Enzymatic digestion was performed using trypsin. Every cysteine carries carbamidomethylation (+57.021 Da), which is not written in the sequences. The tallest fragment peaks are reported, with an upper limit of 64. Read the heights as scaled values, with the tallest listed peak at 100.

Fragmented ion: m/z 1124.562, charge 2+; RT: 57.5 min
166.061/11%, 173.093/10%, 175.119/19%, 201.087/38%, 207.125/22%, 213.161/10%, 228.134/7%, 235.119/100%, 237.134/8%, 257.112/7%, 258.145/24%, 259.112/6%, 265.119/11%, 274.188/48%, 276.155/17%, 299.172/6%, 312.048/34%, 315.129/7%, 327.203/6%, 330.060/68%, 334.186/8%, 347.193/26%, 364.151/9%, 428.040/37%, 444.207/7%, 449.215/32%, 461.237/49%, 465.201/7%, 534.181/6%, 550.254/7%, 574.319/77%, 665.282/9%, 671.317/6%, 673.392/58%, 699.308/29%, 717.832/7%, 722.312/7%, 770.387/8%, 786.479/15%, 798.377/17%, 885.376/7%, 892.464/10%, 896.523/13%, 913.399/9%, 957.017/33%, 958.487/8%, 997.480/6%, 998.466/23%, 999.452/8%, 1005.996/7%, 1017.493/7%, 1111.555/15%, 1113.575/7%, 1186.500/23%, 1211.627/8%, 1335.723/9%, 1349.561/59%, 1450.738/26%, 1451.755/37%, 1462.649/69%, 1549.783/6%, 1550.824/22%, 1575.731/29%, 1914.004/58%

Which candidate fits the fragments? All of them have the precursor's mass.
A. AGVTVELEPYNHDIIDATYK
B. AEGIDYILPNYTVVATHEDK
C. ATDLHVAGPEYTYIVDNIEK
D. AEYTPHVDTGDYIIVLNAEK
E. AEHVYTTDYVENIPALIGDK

Answer D: AEYTPHVDTGDYIIVLNAEK. In terms of matched b and y ions, the counts are 1 for A, 1 for B, 2 for C, 19 for D and 1 for E.

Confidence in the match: confident
Fragment matches: {"173.09": "a2", "201.09": "b2", "207.13": "internal PH-CO", "213.16": "internal IV", "228.13": "internal LN", "235.12": "internal PH", "237.13": "internal HV", "258.15": "y2-H2O", "265.12": "internal YT", "276.16": "y2", "299.17": "internal LNA", "315.13": "internal NAE", "327.20": "internal VLN", "334.19": "internal PHV", "347.19": "y3", "364.15": "b3", "444.21": "y4-NH3", "449.22": "internal PHVD", "461.24": "y4", "465.20": "b4", "574.32": "y5", "671.32": "a6", "673.39": "y6", "699.31": "b6", "770.39": "a7", "786.48": "y7", "798.38": "b7", "892.46": "y16++", "913.40": "b8", "1186.50": "b11", "1335.72": "y12", "1349.56": "b12", "1450.74": "y13", "1462.65": "b13", "1575.73": "b14"}